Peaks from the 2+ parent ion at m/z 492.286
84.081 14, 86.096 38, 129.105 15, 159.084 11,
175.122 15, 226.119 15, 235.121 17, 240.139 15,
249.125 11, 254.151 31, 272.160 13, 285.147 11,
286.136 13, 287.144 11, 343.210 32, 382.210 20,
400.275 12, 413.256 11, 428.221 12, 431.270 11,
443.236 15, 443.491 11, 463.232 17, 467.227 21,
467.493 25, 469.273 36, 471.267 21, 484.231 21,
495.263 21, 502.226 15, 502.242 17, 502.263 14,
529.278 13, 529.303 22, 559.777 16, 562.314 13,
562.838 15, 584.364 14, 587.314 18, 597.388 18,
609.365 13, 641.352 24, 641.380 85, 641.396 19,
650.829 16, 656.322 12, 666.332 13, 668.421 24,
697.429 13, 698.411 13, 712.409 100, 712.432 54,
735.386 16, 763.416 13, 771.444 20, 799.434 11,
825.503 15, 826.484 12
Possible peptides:
1. ALSAQQIPR	probable
Mods: none
Chemical formula: C42H74N14O13
Calculated mass: 982.5560 Da
Bond coverage: 6 of 8
Protein: Transcription termination factor 3, mitochondrial (MTERF3, Q96E29)
Species: Homo sapiens
Order not shown by the fragments: A1-L2, Q6-I7
Peak labels:
m/z 86.096: immonium L/I
m/z 175.122: y1
m/z 254.151: b3-H2O
m/z 272.160: b3
m/z 471.267: b5
m/z 641.380: y5
m/z 712.409: b7
m/z 799.434: y7

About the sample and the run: Species: Homo sapiens. iPSC (585A1) protein digest analysed without prefractionation on a 2-m monolithic silica C18 capillary column, TripleTOF 5600; searched with ProteinPilot, X!Tandem and Comet against UniProt/Swiss-Prot human, 1% FDR. Sample conditions: strain: 585A1 induced pluripotent stem cell line; material: cells. Enzyme used for proteolysis: trypsin. Acquisition was done on TripleTOF 5600.